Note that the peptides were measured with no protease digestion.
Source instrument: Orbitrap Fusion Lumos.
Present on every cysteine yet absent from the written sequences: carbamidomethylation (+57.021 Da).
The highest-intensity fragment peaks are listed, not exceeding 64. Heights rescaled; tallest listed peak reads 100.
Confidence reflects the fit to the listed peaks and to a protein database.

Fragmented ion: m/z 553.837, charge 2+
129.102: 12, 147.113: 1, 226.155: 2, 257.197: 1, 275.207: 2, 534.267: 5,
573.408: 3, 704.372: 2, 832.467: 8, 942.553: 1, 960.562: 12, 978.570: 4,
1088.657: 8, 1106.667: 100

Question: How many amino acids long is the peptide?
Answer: Number of residues: 9.

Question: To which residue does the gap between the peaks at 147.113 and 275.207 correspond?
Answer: Between the peaks lies a gap of 128.094, matching lysine (K), for which the residue mass is 128.095.

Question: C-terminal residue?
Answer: It is lysine (K).

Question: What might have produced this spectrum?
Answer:
- RVYDLGKKK, probability 0.99

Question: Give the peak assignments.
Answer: 129.10 [y1-H2O] | 147.11 [y1] | 257.20 [y2-H2O] | 275.21 [y2] | 534.27 [b4] | 573.41 [y5] | 704.37 [b6] | 832.47 [b7] | 942.55 [b8-H2O] | 960.56 [b8] | 1106.67 [precursor]

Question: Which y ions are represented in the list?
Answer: y1, y2 and y5.

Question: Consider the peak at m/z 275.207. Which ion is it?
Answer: The ion observed at m/z 275.207 is y2. It represents the last 2 residues (KK), charge 1+.